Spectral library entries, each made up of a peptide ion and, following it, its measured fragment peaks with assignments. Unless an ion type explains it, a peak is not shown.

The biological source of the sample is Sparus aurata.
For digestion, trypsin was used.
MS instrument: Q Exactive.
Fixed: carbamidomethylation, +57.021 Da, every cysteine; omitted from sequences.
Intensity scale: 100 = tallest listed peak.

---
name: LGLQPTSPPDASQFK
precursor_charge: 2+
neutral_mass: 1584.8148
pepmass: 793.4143
mz: [120.080, 129.102, 130.086, 143.117, 147.112, 171.112, 226.117, 242.148, 284.195, 299.170, 412.253, 445.224, 580.306, 587.789, 889.437, 976.470, 1156.558, 1174.567]
intensity: [21.6, 46.4, 21.5, 11.4, 29.9, 27.3, 12.6, 26.7, 30.0, 18.2, 18.5, 12.8, 19.1, 9.4, 70.5, 21.4, 11.2, 100.0]
assignment: ["Imm-F", "y1-H2O", "y1-NH3", "a2", "y1", "b2", "internal QP", "internal LQ", "b3", "internal GLQ", "b4", "y8++", "y5", "y11++", "y8", "y9", "y11-H2O", "y11"]
Conf.: confident, 99%

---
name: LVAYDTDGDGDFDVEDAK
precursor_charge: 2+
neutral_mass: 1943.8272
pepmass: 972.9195
mz: [136.075, 147.112, 185.164, 207.112, 213.159, 217.081, 218.149, 235.106, 279.096, 284.195, 333.176, 350.133, 444.207, 462.216, 561.285, 676.309, 823.377, 995.426, 1110.452, 1167.474, 1282.500, 1283.508, 1383.549, 1498.568, 1661.635, 1662.641, 1732.681]
intensity: [34.3, 12.3, 84.5, 34.1, 100.0, 12.3, 19.0, 12.1, 16.8, 48.9, 18.2, 16.0, 7.9, 24.6, 22.9, 15.9, 21.1, 31.6, 7.6, 40.1, 19.4, 19.7, 29.5, 25.3, 7.5, 11.4, 14.6]
assignment: ["Imm-Y", "y1", "a2", "internal AY-CO", "b2", "internal DT", "y2", "internal AY", "internal YD", "b3", "y3", "internal AYD", "y4-H2O", "y4", "y5", "y6", "y7", "y9", "y10", "y11", "y12", "y12 isotope", "y13", "y14", "y15", "y15 isotope", "y16"]
Conf.: confident, 99%

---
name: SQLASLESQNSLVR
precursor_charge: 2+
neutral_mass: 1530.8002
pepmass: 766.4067
mz: [175.118, 199.070, 201.123, 216.097, 329.180, 400.217, 588.344, 716.402, 803.433, 932.475, 1045.558, 1132.590, 1203.626, 1316.711]
intensity: [17.9, 8.9, 6.7, 100.0, 36.4, 6.9, 5.9, 7.2, 32.5, 36.9, 24.0, 54.1, 39.6, 18.0]
assignment: ["y1", "b2-NH3", "internal SL", "b2", "b3", "b4", "y5", "y6", "y7", "y8", "y9", "y10", "y11", "y12"]
Conf.: confident, 99%